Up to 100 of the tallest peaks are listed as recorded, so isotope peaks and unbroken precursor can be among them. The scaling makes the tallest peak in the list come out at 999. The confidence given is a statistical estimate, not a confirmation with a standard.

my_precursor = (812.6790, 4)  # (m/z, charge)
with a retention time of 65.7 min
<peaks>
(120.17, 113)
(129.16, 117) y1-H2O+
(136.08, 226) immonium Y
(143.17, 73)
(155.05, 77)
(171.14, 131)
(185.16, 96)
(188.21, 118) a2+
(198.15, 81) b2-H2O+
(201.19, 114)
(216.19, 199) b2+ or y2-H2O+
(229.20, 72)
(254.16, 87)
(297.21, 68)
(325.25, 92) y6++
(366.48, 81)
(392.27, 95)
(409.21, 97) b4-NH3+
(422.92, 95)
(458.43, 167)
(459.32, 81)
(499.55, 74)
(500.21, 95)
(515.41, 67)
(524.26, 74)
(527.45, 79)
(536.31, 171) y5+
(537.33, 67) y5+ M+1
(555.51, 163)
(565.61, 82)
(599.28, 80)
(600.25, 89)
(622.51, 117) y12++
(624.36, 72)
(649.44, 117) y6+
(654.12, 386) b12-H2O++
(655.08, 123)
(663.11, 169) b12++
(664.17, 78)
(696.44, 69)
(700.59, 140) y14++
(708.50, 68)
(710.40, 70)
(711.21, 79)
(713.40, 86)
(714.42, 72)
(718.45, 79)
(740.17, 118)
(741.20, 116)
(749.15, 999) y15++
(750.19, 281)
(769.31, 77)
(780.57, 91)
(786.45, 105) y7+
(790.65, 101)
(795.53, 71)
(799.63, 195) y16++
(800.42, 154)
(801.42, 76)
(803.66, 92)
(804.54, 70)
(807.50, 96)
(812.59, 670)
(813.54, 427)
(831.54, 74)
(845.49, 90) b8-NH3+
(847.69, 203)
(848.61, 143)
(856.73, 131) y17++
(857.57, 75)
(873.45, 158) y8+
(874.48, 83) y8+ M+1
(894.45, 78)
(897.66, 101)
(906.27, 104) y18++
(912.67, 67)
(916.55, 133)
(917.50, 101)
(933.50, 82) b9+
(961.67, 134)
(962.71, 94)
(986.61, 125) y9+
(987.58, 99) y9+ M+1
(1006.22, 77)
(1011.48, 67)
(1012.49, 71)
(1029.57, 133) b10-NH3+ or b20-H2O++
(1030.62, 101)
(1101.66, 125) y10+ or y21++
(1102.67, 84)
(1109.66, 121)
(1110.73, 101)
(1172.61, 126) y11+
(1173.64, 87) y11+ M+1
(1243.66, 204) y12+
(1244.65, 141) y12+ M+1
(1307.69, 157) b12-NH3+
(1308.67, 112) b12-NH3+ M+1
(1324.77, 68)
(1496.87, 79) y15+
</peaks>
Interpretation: QSPLVSHLALYDIVNTPGVAADLSHISTNSK
Chance of being right: 99%
Chemical formula: C143H231N39O47; Theoretical neutral mass: 3246.6885 Da; Matched intensity: 43%; Source protein: Malate dehydrogenase (A0A913X2K8); Position in protein: 51-81; Measured neutral mass: 3246.687 Da; Stretches of unproven order: Q1-A9, L10-D12, G18-V19, A21-D22, S27-K31

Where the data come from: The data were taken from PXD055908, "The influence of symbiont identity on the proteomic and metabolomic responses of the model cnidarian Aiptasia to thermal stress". The sample was obtained from Exaiptasia diaphana. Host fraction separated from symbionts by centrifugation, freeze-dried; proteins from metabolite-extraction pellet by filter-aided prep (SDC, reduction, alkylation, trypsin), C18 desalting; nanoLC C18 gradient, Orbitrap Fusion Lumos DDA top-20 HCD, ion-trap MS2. The sample was digested using trypsin. Note that the data were acquired on Orbitrap Fusion Lumos with HCD fragmentation. Fragment masses are of low resolution, good to about 0.5 m/z.